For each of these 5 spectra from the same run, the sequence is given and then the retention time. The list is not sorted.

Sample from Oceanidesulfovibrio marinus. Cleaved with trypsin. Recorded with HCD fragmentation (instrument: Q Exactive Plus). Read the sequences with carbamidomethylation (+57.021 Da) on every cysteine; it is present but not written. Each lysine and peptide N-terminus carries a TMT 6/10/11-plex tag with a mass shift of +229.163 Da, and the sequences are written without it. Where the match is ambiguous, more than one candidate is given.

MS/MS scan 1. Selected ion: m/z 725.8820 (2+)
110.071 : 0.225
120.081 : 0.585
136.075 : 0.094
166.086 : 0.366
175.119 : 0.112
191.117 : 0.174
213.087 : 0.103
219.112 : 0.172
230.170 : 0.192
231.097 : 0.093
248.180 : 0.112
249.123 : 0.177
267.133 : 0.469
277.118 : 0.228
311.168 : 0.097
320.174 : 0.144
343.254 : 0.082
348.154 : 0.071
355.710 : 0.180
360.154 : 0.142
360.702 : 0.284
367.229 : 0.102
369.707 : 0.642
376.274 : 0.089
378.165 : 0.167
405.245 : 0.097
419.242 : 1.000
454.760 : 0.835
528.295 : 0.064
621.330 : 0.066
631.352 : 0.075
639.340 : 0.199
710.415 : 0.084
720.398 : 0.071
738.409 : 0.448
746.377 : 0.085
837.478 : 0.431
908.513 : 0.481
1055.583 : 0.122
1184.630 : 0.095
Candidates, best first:
* HGAGSVVAFETF (99%)
Identified fragments: [(110.071, "Imm-H"), (120.081, "Imm-F"), (166.086, "y1"), (191.117, "int AF-CO"), (213.087, "int ET-H2O"), (219.112, "int AF"), (230.170, "cleaved tag"), (231.097, "int ET"), (249.123, "y2-H2O"), (267.133, "y2"), (277.118, "int FE"), (348.154, "int AFE"), (360.702, "b6-H2O++"), (367.229, "b1"), (369.707, "b6++"), (378.165, "y3-H2O"), (419.242, "b7++"), (454.760, "b8++"), (528.295, "b9++"), (621.330, "b5-H2O"), (639.340, "b5"), (710.415, "a6"), (720.398, "b6-H2O"), (738.409, "b6"), (837.478, "b7"), (908.513, "b8"), (1055.583, "b9"), (1184.630, "b10")]
RT: 39.7 min

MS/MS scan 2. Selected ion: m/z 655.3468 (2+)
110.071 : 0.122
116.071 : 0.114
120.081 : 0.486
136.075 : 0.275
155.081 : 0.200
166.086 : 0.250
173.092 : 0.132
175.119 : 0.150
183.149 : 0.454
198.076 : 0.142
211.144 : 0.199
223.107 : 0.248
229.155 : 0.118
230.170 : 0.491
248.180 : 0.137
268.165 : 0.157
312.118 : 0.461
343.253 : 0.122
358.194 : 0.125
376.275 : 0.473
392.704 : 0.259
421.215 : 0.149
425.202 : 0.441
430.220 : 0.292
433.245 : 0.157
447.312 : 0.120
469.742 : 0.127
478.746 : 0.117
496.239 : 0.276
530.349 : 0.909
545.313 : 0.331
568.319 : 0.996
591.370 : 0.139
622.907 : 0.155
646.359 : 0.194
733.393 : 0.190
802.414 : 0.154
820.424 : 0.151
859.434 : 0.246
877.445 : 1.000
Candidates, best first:
* TVDTSSGPLGF (99%)
Identified fragments: [(120.081, "Imm-F"), (166.086, "y1"), (223.107, "y2"), (230.170, "cleaved tag"), (268.165, "int GPL"), (433.245, "y4"), (545.313, "b3"), (646.359, "b4"), (733.393, "b5"), (802.414, "b6-H2O"), (820.424, "b6"), (859.434, "b7-H2O"), (877.445, "b7")]
RT: 43.9 min

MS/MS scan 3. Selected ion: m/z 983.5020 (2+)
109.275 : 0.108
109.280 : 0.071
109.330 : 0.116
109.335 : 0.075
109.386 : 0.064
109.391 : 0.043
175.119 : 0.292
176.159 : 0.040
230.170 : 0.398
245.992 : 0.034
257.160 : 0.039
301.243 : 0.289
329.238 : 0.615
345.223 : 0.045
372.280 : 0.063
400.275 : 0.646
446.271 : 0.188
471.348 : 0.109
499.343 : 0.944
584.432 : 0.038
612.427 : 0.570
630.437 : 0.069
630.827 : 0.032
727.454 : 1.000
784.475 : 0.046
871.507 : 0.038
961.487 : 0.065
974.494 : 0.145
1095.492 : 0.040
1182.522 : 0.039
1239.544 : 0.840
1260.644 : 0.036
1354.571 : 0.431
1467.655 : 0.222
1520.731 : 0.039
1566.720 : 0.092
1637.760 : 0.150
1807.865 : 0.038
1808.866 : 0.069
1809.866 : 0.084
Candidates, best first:
* VAVIN(deam)GSGTCAMETAVR (99%)
Identified fragments: [(175.119, "y1"), (230.170, "cleaved tag"), (257.160, "y2-NH3"), (301.243, "a1"), (329.238, "b1"), (345.223, "y3"), (372.280, "a2"), (400.275, "b2"), (446.271, "y4"), (471.348, "a3"), (499.343, "b3"), (584.432, "a4"), (612.427, "b4"), (727.454, "b5"), (784.475, "b6"), (871.507, "b7"), (974.494, "precursor-H2O++"), (1095.492, "y10"), (1182.522, "y11"), (1239.544, "y12"), (1260.644, "b11"), (1354.571, "y13"), (1467.655, "y14"), (1520.731, "b13"), (1566.720, "y15"), (1637.760, "y16")]
RT: 35.1 min

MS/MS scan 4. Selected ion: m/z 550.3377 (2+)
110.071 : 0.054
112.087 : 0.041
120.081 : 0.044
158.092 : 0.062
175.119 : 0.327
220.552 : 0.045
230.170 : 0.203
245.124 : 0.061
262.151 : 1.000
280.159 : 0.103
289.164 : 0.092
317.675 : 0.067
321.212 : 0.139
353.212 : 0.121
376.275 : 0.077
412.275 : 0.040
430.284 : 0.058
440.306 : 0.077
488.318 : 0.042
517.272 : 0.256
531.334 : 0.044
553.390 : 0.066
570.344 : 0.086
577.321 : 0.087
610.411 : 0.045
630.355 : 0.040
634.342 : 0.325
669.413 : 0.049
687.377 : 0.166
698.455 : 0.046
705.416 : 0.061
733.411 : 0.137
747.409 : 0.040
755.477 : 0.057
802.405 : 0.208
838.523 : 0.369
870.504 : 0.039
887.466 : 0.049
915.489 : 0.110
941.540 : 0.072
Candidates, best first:
* PILGLDSR (99%)
Identified fragments: [(112.087, "Imm-R-NH3"), (158.092, "y1-NH3"), (175.119, "y1"), (230.170, "cleaved tag"), (245.124, "y2-NH3"), (262.151, "y2"), (440.306, "b2"), (553.390, "b3"), (610.411, "b4"), (838.523, "b6")]
RT: 35.6 min

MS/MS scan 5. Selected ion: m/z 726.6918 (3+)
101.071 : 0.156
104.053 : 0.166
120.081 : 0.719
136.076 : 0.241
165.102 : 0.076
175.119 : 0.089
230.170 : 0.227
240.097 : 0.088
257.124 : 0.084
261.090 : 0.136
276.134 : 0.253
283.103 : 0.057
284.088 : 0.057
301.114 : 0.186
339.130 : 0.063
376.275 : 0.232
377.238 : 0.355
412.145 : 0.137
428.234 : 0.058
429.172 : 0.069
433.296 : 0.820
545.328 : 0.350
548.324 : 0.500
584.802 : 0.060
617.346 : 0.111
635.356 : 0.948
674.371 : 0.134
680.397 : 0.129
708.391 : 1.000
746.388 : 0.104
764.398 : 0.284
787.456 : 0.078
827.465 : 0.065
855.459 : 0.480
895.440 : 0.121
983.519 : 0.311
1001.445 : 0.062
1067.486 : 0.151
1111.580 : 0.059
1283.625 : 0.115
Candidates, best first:
* FPAYFQQGDMESN(deam)GK (99%)
Identified fragments: [(101.071, "Imm-Q"), (104.053, "Imm-M"), (120.081, "Imm-F"), (136.076, "Imm-Y"), (230.170, "cleaved tag"), (257.124, "int QQ"), (261.090, "int ME"), (276.134, "int FQ"), (301.114, "int QGD"), (376.275, "y1"), (377.238, "b1"), (429.172, "int QQGD"), (433.296, "y2"), (545.328, "b3"), (548.324, "y3"), (617.346, "y4-H2O"), (635.356, "y4"), (680.397, "a4"), (708.391, "b4"), (746.388, "y5-H2O"), (764.398, "y5"), (827.465, "a5"), (855.459, "b5"), (895.440, "y6"), (983.519, "b6"), (1067.486, "y8"), (1111.580, "b7"), (1283.625, "b9")]
RT: 42.4 min